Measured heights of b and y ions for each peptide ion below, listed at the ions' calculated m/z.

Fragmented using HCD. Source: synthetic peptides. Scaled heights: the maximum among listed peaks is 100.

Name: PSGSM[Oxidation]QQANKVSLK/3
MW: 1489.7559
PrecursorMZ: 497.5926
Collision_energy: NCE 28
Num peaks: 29
147.113 19 y1
185.092 16 b2
242.114 2 b3
260.197 5 y2
287.700 1 y5^2+
329.146 3 b4
344.721 2 y6^2+
347.229 10 y3
380.240 2 y7^2+
444.269 1 y8^2+
446.297 7 y4
476.181 6 b5
508.298 2 y9^2+
523.240 1 b10^2+
572.774 4 b11^2+
574.392 4 y5
581.816 4 y10^2+
604.240 5 b6
616.290 5 b12^2+
625.332 6 y11^2+
653.843 47 y12^2+
672.832 3 b13^2+
697.359 100 y13^2+
732.298 4 b7
759.472 14 y7
803.335 2 b8
887.531 3 y8
917.378 2 b9
1015.589 2 y9

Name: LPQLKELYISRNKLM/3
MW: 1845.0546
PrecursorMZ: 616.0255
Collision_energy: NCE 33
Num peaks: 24
150.058 62 y1
211.144 41 b2
263.142 27 y2
339.203 55 b3
374.710 5 y6^2+
431.252 12 y7^2+
452.287 13 b4
493.289 7 b8^2+
512.784 13 y8^2+
569.326 12 y9^2+
633.847 16 y10^2+
661.381 7 y5
697.895 59 y11^2+
709.424 16 b6
748.413 59 y6
754.437 82 y12^2+
792.467 100 b13^2+
849.009 21 b14^2+
861.497 43 y7
866.993 69 y14^2+
985.572 10 b8
1024.561 26 y8
1137.645 14 y9
1266.688 24 y10

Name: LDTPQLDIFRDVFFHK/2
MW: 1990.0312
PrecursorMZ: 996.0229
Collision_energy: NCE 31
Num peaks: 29
147.113 13 y1
229.118 16 b2
284.172 52 y2
330.166 7 b3
431.240 20 y3
555.277 10 b5
578.309 12 y4
604.832 5 y9^2+
668.361 5 b6
677.377 17 y5
707.372 7 b12^2+
780.906 6 b13^2+
782.917 4 y12^2+
783.388 5 b7
831.444 70 y13^2+
881.967 100 y14^2+
922.970 18 b15^2+
939.481 13 y15^2+
948.505 5 y7
1095.573 16 y8
1199.642 6 b10
1208.657 18 y9
1314.669 17 b11
1323.684 18 y10
1413.737 12 b12
1436.769 12 y11
1560.806 21 b13
1661.880 13 y13
1707.874 46 b14

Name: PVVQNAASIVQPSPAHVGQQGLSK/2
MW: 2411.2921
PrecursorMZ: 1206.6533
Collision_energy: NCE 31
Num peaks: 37
147.113 1 y1
197.128 27 b2
234.145 3 y2
296.197 23 b3
347.229 2 y3
404.250 13 y4
424.255 25 b4
532.309 7 y5
538.298 18 b5
609.336 28 b6
653.349 2 y13^2+
660.367 2 y6
680.373 25 b7
717.378 35 y14^2+
717.389 35 y7
767.405 22 b8
816.457 24 y8
880.489 10 b9
953.516 16 y9
979.557 18 b10
995.029 2 y20^2+
1024.553 2 y10
1059.059 5 y21^2+
1107.616 13 b11
1108.593 14 y22^2+
1121.606 28 y11
1208.638 6 y12
1305.691 100 y13
1433.750 11 y14
1532.818 34 y15
1596.849 2 b16
1645.902 9 y16
1695.918 4 b17
1732.934 15 y17
1803.971 8 y18
1875.008 4 y19
1989.051 4 y20

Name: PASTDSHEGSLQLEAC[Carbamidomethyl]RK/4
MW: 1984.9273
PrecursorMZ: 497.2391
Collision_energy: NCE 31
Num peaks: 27
147.113 42 y1
169.097 44 b2
256.129 24 b3
267.644 30 y4^2+
332.166 17 y5^2+
348.651 17 b7^2+
388.708 29 y6^2+
413.172 13 b8^2+
441.683 7 b9^2+
452.737 13 y7^2+
463.245 29 y3
472.204 22 b5
485.199 51 b10^2+
505.584 53 y13^3+
534.282 93 y4
541.741 25 b11^2+
543.927 11 y14^3+
577.609 20 y15^3+
581.306 52 y10^2+
605.770 64 b12^2+
606.620 66 y16^3+
630.299 61 y17^3+
645.827 42 y11^2+
663.324 100 y5
757.873 10 y13^2+
776.408 60 y6
815.386 12 y14^2+

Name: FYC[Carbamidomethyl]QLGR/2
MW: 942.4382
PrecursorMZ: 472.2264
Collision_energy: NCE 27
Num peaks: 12
175.119 2 y1
232.140 8 y2
311.139 11 b2
317.160 10 y5^2+
345.224 8 y3
398.692 12 y6^2+
471.170 4 b3
473.283 19 y4
599.228 1 b4
633.314 100 y5
712.312 1 b5
796.377 24 y6

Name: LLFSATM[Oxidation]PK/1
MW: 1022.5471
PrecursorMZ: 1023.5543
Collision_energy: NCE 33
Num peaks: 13
147.113 10 y1
227.175 53 b2
244.166 100 y2
374.244 17 b3
391.201 52 y3
461.276 17 b4
492.249 40 y4
532.313 20 b5
563.286 18 y5
633.361 33 b6
650.318 25 y6
780.396 9 b7
797.386 15 y7

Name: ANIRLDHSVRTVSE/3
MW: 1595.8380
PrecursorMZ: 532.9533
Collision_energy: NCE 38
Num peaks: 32
148.060 65 y1
186.087 26 b2
228.140 3 b4^2+
235.092 42 y2
299.171 3 b3
334.161 1 y3
342.195 1 b6^2+
410.725 28 b7^2+
454.241 15 b8^2+
455.272 15 b4
457.738 10 y8^2+
503.775 2 b9^2+
515.252 3 y9^2+
568.357 4 b5
571.794 2 y10^2+
581.826 15 b10^2+
591.310 15 y5
632.349 18 b11^2+
649.844 8 y11^2+
681.884 11 b12^2+
683.383 100 b6
690.378 32 y6
706.386 17 y12^2+
725.400 8 b13^2+
763.408 21 y13^2+
777.410 73 y7
820.442 5 b7
907.474 1 b8
914.469 11 y8
1006.543 1 b9
1029.496 2 y9
1142.580 1 y10

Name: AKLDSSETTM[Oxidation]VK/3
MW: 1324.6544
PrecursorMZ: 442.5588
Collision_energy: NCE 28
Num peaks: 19
147.113 24 y1
200.139 22 b2
246.181 13 y2
247.636 8 y4^2+
258.145 4 b5^2+
298.160 11 y5^2+
301.661 3 b6^2+
313.223 7 b3
366.182 3 b7^2+
393.217 28 y3
428.250 10 b4
494.264 60 y4
515.282 16 b5
563.768 4 y10^2+
595.312 100 y5
602.314 21 b6
627.816 12 y11^2+
724.355 19 y6
731.357 19 b7

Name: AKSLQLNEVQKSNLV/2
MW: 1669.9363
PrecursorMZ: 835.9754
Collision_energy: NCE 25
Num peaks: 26
200.139 12 b2
231.170 4 y2
287.171 4 b3
345.213 3 y3
400.255 6 b4
432.245 3 y4
528.314 6 b5
560.340 15 y5
641.398 13 b6
663.872 9 b12^2+
688.399 11 y6
720.894 40 b13^2+
755.441 7 b7
777.436 100 b14^2+
787.467 8 y7
800.457 2 y14^2+
884.484 9 b8
916.510 5 y8
983.552 16 b9
1030.553 14 y9
1111.611 17 b10
1143.637 13 y10
1239.706 8 b11
1271.695 6 y11
1326.738 4 b12
1471.812 7 y13

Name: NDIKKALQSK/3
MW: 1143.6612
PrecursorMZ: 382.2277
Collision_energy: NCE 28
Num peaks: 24
147.113 14 y1
181.605 1 y3^2+
230.077 26 b2
234.145 29 y2
238.147 4 y4^2+
273.666 2 y5^2+
335.698 2 b6^2+
337.713 16 y6^2+
343.161 6 b3
362.203 22 y3
392.240 2 b7^2+
401.761 58 y7^2+
456.269 1 b8^2+
458.303 81 y8^2+
475.287 27 y4
499.785 5 b9^2+
515.816 100 y9^2+
546.325 41 y5
599.351 1 b5
670.388 1 b6
674.420 32 y6
783.472 1 b7
802.515 7 y7
915.599 1 y8

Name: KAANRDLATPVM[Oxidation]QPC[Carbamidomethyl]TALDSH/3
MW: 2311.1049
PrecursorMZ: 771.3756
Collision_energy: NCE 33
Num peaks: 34
156.077 97 y1
200.139 4 b2
243.109 70 y2
271.176 1 b3
328.677 7 b6^2+
358.136 40 y3
385.219 5 b4
402.171 4 y7^2+
420.738 12 b8^2+
450.698 37 y8^2+
471.220 12 y4
471.262 30 b9^2+
514.727 1 y9^2+
519.788 38 b10^2+
541.320 4 b5
542.257 24 y5
569.322 44 b11^2+
588.245 5 y10^2+
642.840 22 b12^2+
643.305 29 y6
656.347 12 b6
686.305 11 y12^2+
706.869 11 b13^2+
736.829 1 y13^2+
769.432 9 b7
803.335 16 y7
840.469 24 b8
900.388 100 y8
941.516 50 b9
1028.447 3 y9
1038.569 1 b10
1137.637 16 b11
1175.482 8 y10
1284.673 4 b12